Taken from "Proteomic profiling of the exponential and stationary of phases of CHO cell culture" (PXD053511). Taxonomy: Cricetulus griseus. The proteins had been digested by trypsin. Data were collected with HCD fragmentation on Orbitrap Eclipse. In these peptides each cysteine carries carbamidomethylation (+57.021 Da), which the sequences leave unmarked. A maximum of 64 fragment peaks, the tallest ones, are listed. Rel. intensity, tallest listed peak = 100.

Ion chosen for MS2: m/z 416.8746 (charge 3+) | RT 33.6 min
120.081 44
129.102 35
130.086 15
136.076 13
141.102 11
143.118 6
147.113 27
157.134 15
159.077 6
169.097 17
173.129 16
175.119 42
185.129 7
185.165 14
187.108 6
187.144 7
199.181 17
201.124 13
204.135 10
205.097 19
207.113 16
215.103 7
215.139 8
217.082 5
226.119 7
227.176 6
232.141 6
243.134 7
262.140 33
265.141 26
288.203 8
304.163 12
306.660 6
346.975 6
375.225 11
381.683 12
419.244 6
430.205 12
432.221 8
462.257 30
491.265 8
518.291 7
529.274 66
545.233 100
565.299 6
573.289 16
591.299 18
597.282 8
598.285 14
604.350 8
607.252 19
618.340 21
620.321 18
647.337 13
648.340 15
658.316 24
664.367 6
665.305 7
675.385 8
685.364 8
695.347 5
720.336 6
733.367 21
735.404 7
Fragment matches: {"147.113": "y1", "262.140": "y2", "375.225": "y3", "462.257": "y4", "591.299": "y5", "430.205": "b4", "545.233": "b5", "658.316": "b6", "129.102": "y1-H2O", "130.086": "y1-NH3", "573.289": "y5-H2O"}
Possible sequences:
1) DRGTDLESLDK	99%
Formula: C50H85N15O22
Mass error: +2.1 ppm
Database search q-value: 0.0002
Protein match: ATP-dependent zinc metalloprotease YME1L1 (Yme1l1, A0A9J7FM77)
Location: 193-203
Precursor neutral mass: 1247.602 Da
Residues whose order the peaks leave open: D1-T4